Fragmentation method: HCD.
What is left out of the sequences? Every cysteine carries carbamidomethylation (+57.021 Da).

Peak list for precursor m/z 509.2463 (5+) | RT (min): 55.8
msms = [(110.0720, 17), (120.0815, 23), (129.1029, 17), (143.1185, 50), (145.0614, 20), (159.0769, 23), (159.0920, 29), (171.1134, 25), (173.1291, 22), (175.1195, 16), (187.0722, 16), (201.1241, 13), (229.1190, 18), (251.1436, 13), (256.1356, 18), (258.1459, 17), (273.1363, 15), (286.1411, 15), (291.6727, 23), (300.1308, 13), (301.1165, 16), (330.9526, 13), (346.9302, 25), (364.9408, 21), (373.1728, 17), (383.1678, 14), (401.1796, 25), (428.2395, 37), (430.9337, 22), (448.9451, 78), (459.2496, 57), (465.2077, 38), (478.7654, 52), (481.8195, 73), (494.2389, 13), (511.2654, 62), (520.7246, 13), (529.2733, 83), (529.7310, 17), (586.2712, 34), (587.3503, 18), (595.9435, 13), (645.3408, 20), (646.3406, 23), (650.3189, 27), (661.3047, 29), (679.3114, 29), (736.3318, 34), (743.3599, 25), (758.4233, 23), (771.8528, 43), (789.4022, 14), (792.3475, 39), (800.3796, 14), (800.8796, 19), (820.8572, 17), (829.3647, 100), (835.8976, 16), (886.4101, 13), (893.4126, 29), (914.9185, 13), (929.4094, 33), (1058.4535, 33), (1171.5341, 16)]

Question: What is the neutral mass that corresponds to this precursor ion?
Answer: 2541.195 Da, the result of (m/z minus 1.00728) times 5.

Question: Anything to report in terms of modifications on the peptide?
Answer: No, nothing to report.

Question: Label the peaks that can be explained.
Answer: 175.1195 is y1 +R, 459.2496 is y3 +HF, 661.3047 is y5 +SD, 792.3475 is y6 +M, 929.4094 is y7 +H, 465.2077 is y7²⁺, 1058.4535 is y8 +E, 529.7310 is y8²⁺, 1171.5341 is y9 +L, 586.2712 is y9²⁺, 679.3114 is y10²⁺ +W, 736.3318 is y11²⁺ +N, 771.8528 is y12²⁺ +A, 829.3647 is y13²⁺ +D, 529.2733 is b5, 520.7246 is y8-H2O²⁺, 820.8572 is y13-NH3²⁺, 511.2654 is b5-H2O, 256.1356 is b5-H2O²⁺, 143.1185 is internal-GL-CO, 145.0614 is internal-SG, 159.0769 is internal-DA-CO, 171.1134 is internal-GL, 173.1291 is internal-TV-CO, 187.0722 is internal-DA, 201.1241 is internal-TV, 229.1190 is internal-LD, 258.1459 is internal-SGL, 286.1411 is internal-GLD, 300.1308 is internal-NGQ, 301.1165 is internal-DAN, 373.1728 is internal-SGLD, 401.1796 is internal-NGQT, 110.0720 is immonium H, 120.0815 is immonium F, 159.0920 is immonium W

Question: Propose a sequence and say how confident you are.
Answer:
#1 KNGQTVSGLDANWLEHMSDHFR [0.99]

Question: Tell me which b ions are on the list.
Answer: b5.